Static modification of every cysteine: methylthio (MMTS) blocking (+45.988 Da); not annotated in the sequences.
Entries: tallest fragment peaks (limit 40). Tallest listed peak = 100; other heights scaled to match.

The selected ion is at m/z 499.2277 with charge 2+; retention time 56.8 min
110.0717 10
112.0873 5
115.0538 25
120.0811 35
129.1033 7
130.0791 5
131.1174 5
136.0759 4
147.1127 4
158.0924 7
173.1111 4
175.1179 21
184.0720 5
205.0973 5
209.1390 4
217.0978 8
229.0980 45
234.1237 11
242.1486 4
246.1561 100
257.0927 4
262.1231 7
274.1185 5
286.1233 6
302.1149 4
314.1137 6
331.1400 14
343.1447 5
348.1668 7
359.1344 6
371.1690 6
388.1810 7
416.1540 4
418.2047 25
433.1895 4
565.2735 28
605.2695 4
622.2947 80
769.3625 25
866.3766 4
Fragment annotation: 112.0873 -> immonium R-NH3, 120.0811 -> immonium F, 158.0924 -> y1-NH3, 175.1179 -> y1, 205.0973 -> internal FG, 246.1561 -> y2, 359.1344 -> b4-NH3, 416.1540 -> b5-NH3, 418.2047 -> y4, 565.2735 -> y5, 605.2695 -> y6-NH3, 622.2947 -> y6, 769.3625 -> y7, 866.3766 -> y8-NH3
Sequence: GGNFGFGDAR
Confidence in the match: firm, 99%
Modified residues: none; Formula: C43H60N14O14; Mass error: -0.5 ppm; Explained intensity: 62%; Bonds covered: 6 of 9; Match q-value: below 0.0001; Taxon: Gallus gallus; Stretches of unproven order: G1-N3, G7-D8

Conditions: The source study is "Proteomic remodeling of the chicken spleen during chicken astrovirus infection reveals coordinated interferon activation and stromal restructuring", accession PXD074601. In terms of species, the sample is from Gallus gallus. Digestion: trypsin. Which instrument? Q Exactive.